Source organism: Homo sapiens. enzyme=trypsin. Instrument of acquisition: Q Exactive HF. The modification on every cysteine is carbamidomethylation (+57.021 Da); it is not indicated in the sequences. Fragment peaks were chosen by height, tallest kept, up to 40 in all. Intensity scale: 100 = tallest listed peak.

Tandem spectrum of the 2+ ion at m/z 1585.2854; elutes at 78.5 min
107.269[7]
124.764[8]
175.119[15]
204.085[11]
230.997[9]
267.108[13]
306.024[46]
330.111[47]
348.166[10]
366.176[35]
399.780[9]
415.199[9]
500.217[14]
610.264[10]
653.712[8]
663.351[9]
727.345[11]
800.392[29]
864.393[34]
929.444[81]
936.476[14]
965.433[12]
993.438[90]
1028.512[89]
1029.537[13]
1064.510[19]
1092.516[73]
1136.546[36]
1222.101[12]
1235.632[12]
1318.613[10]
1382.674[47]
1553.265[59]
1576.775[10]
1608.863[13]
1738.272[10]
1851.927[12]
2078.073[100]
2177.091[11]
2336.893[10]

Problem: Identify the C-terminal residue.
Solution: It is arginine (R).

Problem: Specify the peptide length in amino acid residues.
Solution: Peptide length = 27 residues.

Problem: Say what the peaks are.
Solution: 175.119: y1, 267.108: internal-HE, 330.111: b3, 348.166: internal-VHE-H2O, 366.176: internal-VHE, 500.217: b5, 610.264: b6-H2O, 727.345: b7, 864.393: b8, 929.444: b9-CH4SO, 936.476: y7, 993.438: b9, 1028.512: b10-CH4SO, 1064.510: a10, 1092.516: b10, 1136.546: y9, 1222.101: y20 2+, 1235.632: y10, 1318.613: b12, 1382.674: y11, 1576.775: p-NH3 2+, 1608.863: y13, 1851.927: y15, 2078.073: y17, 2177.091: y18

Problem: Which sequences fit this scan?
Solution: (pyro)-QAM(ox)LGQVHEVPEGWLIFVAEQEELYVR [very strong]

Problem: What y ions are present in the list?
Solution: y1, y7, y9, y10, y11, y13, y15, y17, y18 and y20.